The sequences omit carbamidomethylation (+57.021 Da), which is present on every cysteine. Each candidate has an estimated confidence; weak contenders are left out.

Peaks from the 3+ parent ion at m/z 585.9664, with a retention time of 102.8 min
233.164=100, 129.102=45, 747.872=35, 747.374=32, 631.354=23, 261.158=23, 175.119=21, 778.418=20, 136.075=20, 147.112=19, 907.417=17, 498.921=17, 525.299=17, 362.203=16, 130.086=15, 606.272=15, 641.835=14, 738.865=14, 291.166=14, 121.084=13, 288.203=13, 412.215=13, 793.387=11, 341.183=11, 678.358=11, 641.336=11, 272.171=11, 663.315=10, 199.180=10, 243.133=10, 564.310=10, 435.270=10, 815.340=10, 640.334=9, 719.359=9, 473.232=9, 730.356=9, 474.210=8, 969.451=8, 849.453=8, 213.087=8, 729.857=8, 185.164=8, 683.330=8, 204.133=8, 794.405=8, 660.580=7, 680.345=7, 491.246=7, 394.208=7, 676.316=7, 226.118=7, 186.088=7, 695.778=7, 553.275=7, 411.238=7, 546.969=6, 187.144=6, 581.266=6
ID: VLRFDFANDNEFIR
Est. probability: 0.99
Formula: C80H118N22O23 | Theoretical neutral mass: 1754.8740 Da | Precursor error: +1.9 ppm | Matched intensity: 19% | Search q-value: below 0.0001 | Protein match: non-specific serine/threonine protein kinase (BATR1942_05680, A0ABM5LW62) | Residues: 41-54 | Protein's organism: Bacillus atrophaeus | Residues the ladder does not order: V1-D5
Peak assignments: 175.119 [y1], 288.203 [y2], 435.270 [y3], 564.310 [y4], 678.358 [y5], 793.387 [y6], 907.417 [y7], 631.354 [b5], 778.418 [b6], 849.453 [b7], 185.164 [a2]

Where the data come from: Organism: Bacillus atrophaeus ATCC 9372. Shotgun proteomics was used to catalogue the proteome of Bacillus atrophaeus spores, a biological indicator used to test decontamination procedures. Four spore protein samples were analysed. Sample details: strain: ATCC 9372; material: spores; extract: SDS-PAGE single band, trypsin digest. The enzyme used for digestion was trypsin. Instrument for these spectra: Q Exactive HF.